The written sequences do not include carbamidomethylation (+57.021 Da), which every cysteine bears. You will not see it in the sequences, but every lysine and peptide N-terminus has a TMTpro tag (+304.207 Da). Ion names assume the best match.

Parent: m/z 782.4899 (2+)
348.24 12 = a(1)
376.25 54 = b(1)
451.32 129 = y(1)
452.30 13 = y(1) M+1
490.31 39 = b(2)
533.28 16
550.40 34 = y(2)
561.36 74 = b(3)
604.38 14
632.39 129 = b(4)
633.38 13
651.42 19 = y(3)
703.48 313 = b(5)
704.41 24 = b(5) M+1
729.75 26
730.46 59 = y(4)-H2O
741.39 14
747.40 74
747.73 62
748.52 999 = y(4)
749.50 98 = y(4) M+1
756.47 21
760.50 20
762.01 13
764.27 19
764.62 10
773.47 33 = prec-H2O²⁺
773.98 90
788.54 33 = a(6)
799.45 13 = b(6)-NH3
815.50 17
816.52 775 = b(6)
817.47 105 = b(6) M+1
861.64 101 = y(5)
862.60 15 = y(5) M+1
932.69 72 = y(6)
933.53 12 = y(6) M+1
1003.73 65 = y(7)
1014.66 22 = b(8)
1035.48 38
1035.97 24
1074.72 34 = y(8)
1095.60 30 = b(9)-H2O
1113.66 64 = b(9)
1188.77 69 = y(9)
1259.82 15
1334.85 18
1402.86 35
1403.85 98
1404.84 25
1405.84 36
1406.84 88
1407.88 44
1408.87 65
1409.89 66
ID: ANAAAIPTVK
Est. probability: 99%
Could also be: none
Modified residues: only the fixed ones
Molecular formula: C58[13C]14H124N14[15N]4O19
Monoisotopic mass: 1562.9641 Da
Matched intensity: 78%
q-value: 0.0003

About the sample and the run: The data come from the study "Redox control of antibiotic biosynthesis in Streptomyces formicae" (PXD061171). Species sampled: Streptomyces formicae. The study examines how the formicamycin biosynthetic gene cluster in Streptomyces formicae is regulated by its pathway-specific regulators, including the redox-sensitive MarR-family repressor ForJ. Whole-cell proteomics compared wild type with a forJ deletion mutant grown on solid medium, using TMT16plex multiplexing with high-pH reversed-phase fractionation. Experimental condition: material: whole-cell biomass; medium: SFM agar; time: 5 days growth. The enzyme used for digestion was trypsin. Acquisition: CID on Orbitrap Eclipse. The fragment scans are low resolution (about ±0.5 m/z).